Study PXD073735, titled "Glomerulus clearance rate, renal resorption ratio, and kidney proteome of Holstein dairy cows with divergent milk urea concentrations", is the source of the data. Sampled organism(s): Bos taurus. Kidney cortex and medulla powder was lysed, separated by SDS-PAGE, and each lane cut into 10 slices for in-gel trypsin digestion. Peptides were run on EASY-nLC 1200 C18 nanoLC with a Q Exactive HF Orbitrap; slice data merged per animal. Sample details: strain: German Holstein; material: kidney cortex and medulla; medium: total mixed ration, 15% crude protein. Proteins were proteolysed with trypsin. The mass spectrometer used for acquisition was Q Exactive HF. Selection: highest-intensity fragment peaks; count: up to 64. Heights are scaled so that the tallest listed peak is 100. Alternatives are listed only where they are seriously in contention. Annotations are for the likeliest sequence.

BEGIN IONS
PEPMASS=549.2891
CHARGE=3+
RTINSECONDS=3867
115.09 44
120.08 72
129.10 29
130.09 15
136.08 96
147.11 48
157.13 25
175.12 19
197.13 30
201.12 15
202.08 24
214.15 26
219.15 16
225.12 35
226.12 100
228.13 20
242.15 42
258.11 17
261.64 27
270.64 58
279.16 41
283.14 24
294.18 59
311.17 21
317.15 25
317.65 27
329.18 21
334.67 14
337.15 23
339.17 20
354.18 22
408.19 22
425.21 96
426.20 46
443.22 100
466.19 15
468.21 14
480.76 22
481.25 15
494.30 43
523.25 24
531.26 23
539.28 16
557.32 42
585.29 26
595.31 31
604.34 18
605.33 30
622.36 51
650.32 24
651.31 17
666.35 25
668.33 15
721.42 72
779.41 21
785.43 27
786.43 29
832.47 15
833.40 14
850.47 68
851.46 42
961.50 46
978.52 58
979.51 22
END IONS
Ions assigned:
y1 +K 147.11
y2 +F 294.18
y4 +SI 494.30
y5 +Q 622.36
y6 +V 721.42
y7 +E 850.47
y8 +Q 978.52
b2 +QL 242.15
b3 +S 329.18
b4 +N 443.22
b6 +PQ 668.33
y1-H2O 129.10
y1-NH3 130.09
y5-H2O 604.34
y5-NH3 605.33
y8-NH3 961.50
y8-H2O++ 480.76
y8-NH3++ 481.25
b2-NH3 225.12
b3-H2O 311.17
b4-H2O 425.21
b4-NH3 426.20
b5-NH3 523.25
b6-H2O 650.32
b6-NH3 651.31
a2 214.15
int. LS 201.12
int. SN 202.08
int. PQ 226.12
int. VQ 228.13
int. QE 258.11
int. PQQ 354.18
Imm-F 120.08
Leading candidate: QLSNPQQEVQSIFK, probability 0.99
Mods: none
Calculated monoisotopic mass: 1644.8471 Da
Precursor mass error: -1.0 ppm
Bonds covered: 10 of 13
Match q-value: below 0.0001
Protein match: AP-2 complex subunit alpha-2 (AP2A2, Q0VCK5)
Taxon: Bos taurus
Precursor neutral mass: 1644.845 Da
Order not fixed by the main ion series: Q1-L2, P5-Q6, S11-I12